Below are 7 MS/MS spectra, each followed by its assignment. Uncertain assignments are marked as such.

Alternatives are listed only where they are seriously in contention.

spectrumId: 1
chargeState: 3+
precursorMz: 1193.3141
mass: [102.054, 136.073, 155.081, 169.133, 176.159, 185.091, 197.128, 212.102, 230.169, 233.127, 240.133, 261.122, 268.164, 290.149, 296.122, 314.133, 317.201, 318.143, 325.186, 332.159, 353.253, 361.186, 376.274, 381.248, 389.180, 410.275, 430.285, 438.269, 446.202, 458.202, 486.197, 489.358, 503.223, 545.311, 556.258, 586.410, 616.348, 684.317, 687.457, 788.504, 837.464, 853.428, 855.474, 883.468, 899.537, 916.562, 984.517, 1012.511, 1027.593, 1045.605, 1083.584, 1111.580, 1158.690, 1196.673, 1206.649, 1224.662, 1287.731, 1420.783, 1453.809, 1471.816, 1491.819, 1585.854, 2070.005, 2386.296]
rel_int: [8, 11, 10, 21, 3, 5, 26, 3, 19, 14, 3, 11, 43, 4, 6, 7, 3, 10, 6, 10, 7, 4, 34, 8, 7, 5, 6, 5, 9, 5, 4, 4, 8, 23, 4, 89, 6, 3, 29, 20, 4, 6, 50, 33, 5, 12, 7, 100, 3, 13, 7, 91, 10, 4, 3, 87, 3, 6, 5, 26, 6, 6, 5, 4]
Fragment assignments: 376.274 (y1), 489.358 (y2), 586.410 (y3), 687.457 (y4), 788.504 (y5), 916.562 (y6), 1045.605 (y7), 1158.690 (y8), 1287.731 (y9), 1471.816 (y11), 1585.854 (y12), 317.201 (b1), 430.285 (b2), 545.311 (b3), 616.348 (b4), 883.468 (b7), 1012.511 (b8), 1111.580 (b9), 1224.662 (b10), 1420.783 (b12), 1491.819 (b13), 899.537 (y6-NH3), 1027.593 (y7-H2O), 1453.809 (y11-H2O), 1206.649 (b10-H2O), 855.474 (a7), 984.517 (a8), 1083.584 (a9), 1196.673 (a10), 155.081 (int. GP), 169.133 (int. PV-CO), 185.091 (int. PS), 197.128 (int. PV), 212.102 (int. NP), 233.127 (int. PY-CO), 261.122 (int. PY), 268.164 (int. PVA), 296.122 (int. PSE-H2O), 314.133 (int. PSE), 318.143 (int. GPY), 332.159 (int. PYA), 381.248 (int. IPVA), 389.180 (int. GPYA), 438.269 (int. PVAIG), 446.202 (int. PYAN), 556.258 (int. PSELE), 684.317 (int. PSELEQ), 102.054 (E immonium), 136.073 (Y immonium), 230.169 (intact tag)
Peptide call: (+229.16)-SLDAN(-17.03)GIEVIPVAIGPYANPSELEQTTPLK(+229.16), 0.70

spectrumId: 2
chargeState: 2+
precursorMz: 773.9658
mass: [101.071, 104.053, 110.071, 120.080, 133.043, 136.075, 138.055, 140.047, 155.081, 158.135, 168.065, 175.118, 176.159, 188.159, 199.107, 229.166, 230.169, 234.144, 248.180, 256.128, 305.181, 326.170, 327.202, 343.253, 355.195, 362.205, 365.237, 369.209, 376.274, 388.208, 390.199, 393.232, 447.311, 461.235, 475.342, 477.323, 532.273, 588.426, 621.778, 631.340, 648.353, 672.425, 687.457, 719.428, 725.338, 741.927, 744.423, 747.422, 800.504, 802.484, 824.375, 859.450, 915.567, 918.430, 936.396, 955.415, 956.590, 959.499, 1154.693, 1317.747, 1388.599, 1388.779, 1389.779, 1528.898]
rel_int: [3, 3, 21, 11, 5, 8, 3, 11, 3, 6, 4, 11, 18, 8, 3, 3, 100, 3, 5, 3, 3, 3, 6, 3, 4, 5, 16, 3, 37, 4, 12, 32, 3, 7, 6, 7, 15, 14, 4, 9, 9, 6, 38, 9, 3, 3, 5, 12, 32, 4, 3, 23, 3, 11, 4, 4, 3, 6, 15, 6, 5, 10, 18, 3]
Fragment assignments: 376.274 (y1), 477.323 (y2), 687.457 (y4), 802.484 (y5), 915.567 (y6), 390.199 (b1), 461.235 (b2), 532.273 (b3), 631.340 (b4), 744.423 (b5), 859.450 (b6), 393.232 (y5-NH3++), 362.205 (a1), 326.170 (int. LDP), 133.043 (C(cam) immonium), 230.169 (intact tag)
Peptide call: (+229.16)-C(+57.02)AAVLDPLTK(+229.16) isolated at M+1, 0.90

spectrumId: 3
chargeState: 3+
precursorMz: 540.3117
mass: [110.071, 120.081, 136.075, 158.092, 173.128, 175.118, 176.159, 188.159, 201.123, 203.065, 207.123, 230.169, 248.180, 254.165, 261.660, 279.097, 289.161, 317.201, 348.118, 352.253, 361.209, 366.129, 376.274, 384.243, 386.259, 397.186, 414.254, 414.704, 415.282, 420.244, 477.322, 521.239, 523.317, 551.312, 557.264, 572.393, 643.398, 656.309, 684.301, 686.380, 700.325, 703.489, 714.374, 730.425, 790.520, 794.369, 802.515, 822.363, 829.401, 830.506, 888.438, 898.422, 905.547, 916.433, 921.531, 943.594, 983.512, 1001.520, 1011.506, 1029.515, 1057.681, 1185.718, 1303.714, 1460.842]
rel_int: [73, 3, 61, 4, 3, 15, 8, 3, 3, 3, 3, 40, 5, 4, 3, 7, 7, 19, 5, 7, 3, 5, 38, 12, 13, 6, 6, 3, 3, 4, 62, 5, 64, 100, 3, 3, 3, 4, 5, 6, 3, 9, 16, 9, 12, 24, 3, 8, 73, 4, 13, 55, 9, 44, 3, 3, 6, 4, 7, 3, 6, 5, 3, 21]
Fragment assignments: 376.274 (y1), 477.322 (y2), 703.489 (y4), 790.520 (y5), 905.547 (y6), 317.201 (b1), 414.254 (b2), 551.312 (b3), 714.374 (b4), 829.401 (b5), 916.433 (b6), 1029.515 (b7), 572.393 (y3-H2O), 898.422 (b6-H2O), 1011.506 (b7-H2O), 386.259 (a2), 523.317 (a3), 686.380 (a4), 888.438 (a6), 1001.520 (a7), 173.128 (int. SL-CO), 201.123 (int. SL), 203.065 (int. DS), 279.097 (int. YD), 348.118 (int. YDS-H2O), 366.129 (int. YDS), 110.071 (H immonium), 136.075 (Y immonium), 230.169 (intact tag)
Peptide call: (+229.16)-SPHYDSLLTK(+229.16), 0.99
Specificity: one end was not made by the enzyme

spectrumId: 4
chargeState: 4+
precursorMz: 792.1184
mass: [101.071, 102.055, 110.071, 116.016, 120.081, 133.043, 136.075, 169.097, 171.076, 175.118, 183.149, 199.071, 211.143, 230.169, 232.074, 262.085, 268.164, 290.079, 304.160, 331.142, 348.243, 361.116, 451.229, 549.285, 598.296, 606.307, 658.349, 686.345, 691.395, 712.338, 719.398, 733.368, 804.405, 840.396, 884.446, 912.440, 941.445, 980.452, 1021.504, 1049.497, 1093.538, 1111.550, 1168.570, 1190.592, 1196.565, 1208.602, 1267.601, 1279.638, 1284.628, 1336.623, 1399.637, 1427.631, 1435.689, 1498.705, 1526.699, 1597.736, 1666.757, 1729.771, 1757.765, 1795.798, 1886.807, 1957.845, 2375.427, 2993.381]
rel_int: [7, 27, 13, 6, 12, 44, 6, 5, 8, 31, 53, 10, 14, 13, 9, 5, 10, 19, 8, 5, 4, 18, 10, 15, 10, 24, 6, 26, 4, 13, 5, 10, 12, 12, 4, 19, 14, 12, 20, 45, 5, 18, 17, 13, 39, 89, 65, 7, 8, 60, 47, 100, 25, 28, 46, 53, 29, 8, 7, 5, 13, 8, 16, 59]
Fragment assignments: 175.118 (y1), 304.160 (y2), 451.229 (y3), 598.296 (y4), 712.338 (y5), 840.396 (y6), 941.445 (y7), 1111.550 (y9), 1208.602 (y10), 1279.638 (y11), 549.285 (b2), 686.345 (b3), 912.440 (b5), 1049.497 (b6), 1196.565 (b7), 1267.601 (b8), 1427.631 (b9), 1526.699 (b10), 1597.736 (b11), 1757.765 (b12), 1886.807 (b13), 1957.845 (b14), 980.452 (y8-H2O), 1093.538 (y9-H2O), 1190.592 (y10-H2O), 658.349 (a3), 884.446 (a5), 1021.504 (a6), 1168.570 (a7), 1399.637 (a9), 1498.705 (a10), 1729.771 (a12), 169.097 (int. AP), 183.149 (int. PL-CO), 211.143 (int. PL), 232.074 (int. AC(+57.02)), 262.085 (int. C(+57.02)E-CO), 268.164 (int. PLG), 290.079 (int. C(+57.02)E), 331.142 (int. AC(+57.02)V), 361.116 (int. AC(+57.02)E), 101.071 (Q immonium), 102.055 (E immonium), 110.071 (H immonium), 120.081 (F immonium), 133.043 (C(cam) immonium), 230.169 (intact tag)
Peptide call: (+229.16)-TW(+31.99)HPEHFAC(+57.02)VAC(+57.02)EAPLGTQNFFER, 0.90

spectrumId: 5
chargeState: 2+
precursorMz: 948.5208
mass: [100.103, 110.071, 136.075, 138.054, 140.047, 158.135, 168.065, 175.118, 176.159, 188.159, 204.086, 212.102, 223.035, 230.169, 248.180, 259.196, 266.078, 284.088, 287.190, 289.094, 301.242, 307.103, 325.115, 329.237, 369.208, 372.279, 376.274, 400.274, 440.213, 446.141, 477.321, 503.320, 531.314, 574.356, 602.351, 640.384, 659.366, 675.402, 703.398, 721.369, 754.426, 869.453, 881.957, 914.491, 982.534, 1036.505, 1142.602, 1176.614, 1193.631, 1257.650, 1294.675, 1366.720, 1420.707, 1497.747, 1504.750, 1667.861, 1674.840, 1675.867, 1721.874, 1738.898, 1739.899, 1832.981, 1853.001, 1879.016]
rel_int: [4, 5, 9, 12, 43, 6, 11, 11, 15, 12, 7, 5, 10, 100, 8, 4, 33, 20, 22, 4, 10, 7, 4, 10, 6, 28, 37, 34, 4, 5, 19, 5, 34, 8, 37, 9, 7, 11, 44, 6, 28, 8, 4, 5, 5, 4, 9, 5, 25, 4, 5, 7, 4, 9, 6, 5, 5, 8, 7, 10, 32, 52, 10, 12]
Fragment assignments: 376.274 (y1), 477.321 (y2), 640.384 (y3), 754.426 (y4), 869.453 (y5), 982.534 (y6), 1193.631 (y8), 1294.675 (y9), 287.190 (b1), 400.274 (b2), 531.314 (b3), 602.351 (b4), 703.398 (b5), 914.491 (b7), 1142.602 (b9), 1176.614 (y8-NH3), 259.196 (a1), 372.279 (a2), 503.320 (a3), 574.356 (a4), 675.402 (a5), 440.213 (int. PNLD), 136.075 (Y immonium), 230.169 (intact tag)
Peptide call: (+229.16)-GIMATPNLDNYTK(+229.16), 0.99
Specificity: one end was not made by the enzyme

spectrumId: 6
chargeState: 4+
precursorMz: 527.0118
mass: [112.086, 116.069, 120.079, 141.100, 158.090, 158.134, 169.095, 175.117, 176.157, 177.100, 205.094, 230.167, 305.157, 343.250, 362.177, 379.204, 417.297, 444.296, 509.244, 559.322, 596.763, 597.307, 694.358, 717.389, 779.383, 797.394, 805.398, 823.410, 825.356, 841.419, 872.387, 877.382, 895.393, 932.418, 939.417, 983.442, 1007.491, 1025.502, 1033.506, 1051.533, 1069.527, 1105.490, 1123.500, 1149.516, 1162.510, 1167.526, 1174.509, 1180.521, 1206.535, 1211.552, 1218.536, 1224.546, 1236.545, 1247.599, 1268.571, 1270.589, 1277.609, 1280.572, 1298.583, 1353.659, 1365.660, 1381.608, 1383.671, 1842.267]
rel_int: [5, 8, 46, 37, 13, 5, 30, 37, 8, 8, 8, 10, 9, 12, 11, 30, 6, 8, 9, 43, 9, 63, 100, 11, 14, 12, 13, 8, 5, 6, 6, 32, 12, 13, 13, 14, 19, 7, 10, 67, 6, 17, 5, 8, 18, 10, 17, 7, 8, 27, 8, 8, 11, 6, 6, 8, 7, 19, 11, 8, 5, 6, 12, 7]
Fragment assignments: 175.117 (y1), 379.204 (y3), 597.307 (y5), 694.358 (y6), 343.250 (b1), 444.296 (b2), 559.322 (b3), 717.389 (b5), 983.442 (b7), 1211.552 (b9), 1298.583 (b10), 158.090 (y1-NH3), 305.157 (y2-NH3), 362.177 (y3-NH3), 509.244 (y4-NH3), 1280.572 (b10-H2O), 1270.589 (a10), 141.100 (int. PA-CO), 169.095 (int. PA), 177.100 (int. FG-CO), 205.094 (int. FG), 112.086 (R-NH3 immonium), 120.079 (F immonium), 230.167 (intact tag)
Peptide call: (+229.16)-LTDTGIDLDSIPAFGFR plus a calcium ion in place of two protons (+37.947 Da), site not determined, 0.90

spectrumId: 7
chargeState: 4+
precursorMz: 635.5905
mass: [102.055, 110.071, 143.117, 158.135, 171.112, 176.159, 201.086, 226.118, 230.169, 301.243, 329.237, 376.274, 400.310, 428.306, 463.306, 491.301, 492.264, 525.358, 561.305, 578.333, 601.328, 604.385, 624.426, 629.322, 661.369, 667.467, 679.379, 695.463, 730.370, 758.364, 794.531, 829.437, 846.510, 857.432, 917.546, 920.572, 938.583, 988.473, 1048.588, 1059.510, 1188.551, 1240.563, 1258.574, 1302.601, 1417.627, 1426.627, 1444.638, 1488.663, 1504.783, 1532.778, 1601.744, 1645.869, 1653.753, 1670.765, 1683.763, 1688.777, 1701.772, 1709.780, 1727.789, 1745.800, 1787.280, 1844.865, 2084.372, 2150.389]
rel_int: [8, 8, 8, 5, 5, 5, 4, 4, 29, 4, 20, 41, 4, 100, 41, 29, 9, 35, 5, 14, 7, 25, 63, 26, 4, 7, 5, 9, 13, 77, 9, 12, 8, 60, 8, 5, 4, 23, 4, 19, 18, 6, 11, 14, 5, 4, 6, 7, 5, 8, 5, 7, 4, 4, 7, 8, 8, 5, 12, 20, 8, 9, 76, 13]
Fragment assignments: 376.274 (y1), 463.306 (y2), 578.333 (y3), 679.379 (y4), 1417.627 (y12), 1488.663 (y13), 1601.744 (y14), 1688.777 (y15), 1745.800 (y16), 1844.865 (y17), 329.237 (b1), 428.306 (b2), 525.358 (b3), 624.426 (b4), 695.463 (b5), 794.531 (b6), 938.583 (b8), 1532.778 (b14), 1645.869 (b15), 561.305 (y3-NH3), 661.369 (y4-H2O), 1670.765 (y15-H2O), 1727.789 (y16-H2O), 920.572 (b8-H2O), 301.243 (a1), 400.310 (a2), 667.467 (a5), 1504.783 (a14), 143.117 (int. VA-CO), 171.112 (int. VA), 102.055 (E immonium), 230.169 (intact tag)
Peptide call: (+229.16)-VVPVAVGSLADAGELAGSTDSK(+229.16) with a potassium ion in place of a proton (+37.956 Da); the site is not settled, 0.90

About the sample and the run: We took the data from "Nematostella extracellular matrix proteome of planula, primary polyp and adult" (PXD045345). Taxonomy: Nematostella vectensis. The enzyme used for digestion was trypsin. The spectra were recorded on Q Exactive.